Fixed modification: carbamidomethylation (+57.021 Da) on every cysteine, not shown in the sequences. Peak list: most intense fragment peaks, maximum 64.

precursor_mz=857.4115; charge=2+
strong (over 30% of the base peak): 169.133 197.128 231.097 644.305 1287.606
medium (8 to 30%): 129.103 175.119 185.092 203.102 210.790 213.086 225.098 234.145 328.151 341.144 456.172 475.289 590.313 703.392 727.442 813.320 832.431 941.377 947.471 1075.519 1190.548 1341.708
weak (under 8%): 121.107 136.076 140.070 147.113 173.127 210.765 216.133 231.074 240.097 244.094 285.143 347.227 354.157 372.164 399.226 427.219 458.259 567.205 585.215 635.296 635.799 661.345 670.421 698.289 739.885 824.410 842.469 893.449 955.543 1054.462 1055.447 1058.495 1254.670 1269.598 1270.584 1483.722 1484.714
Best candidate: TEPVPDQDELDQLSK, 99%
Mods: none | Elemental formula: C72H116N18O30 | Calculated mass: 1712.8105 Da | Share of listed intensity explained: 76% | Backbone bonds with an ion: 13 of 14 | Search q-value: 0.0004 | Precursor neutral mass: 1712.808 Da | Residues whose order the peaks leave open: T1-E2
Fragment assignments: internal-PV-CO = 169.133; y11 = 1287.606; y11++ = 644.305; b2 = 231.097; internal-PV = 197.128; a2 = 203.102; b3 = 328.151; y10 = 1190.548; y8 = 947.471; b2-H2O = 213.086; internal-PDQD = 456.172; y2 = 234.145; y4 = 475.289; y5 = 590.313; y9 = 1075.519; y6 = 703.392; y1-H2O = 129.103; internal-PDQ = 341.144; y7 = 832.431; y9-NH3 = 1058.495; internal-PDQDE = 585.215; y3 = 347.227; y13 iso1 = 1484.714; internal-DQ = 244.094; y13 = 1483.722; y4-NH3 = 458.259; b4 = 427.219; y11-NH3++ = 635.799; a4 = 399.226; y11-NH3 = 1270.584; y11-H2O = 1269.598; y11-H2O++ = 635.296; y1 = 147.113; y2-H2O = 216.133
Another precursor seems to contribute: FSHSGNQLDGPITALR, 2+, precursor 856.94. Ions: y1 = 175.119; b3 = 372.164; y6 = 670.421; y7 = 727.442; y8 = 842.469; y12 = 1254.670; y13 = 1341.708

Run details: Sample conditions: organism: human gut metagenome; material: feces. Digestion enzyme: trypsin. Measurements were performed with Q Exactive HF as the instrument.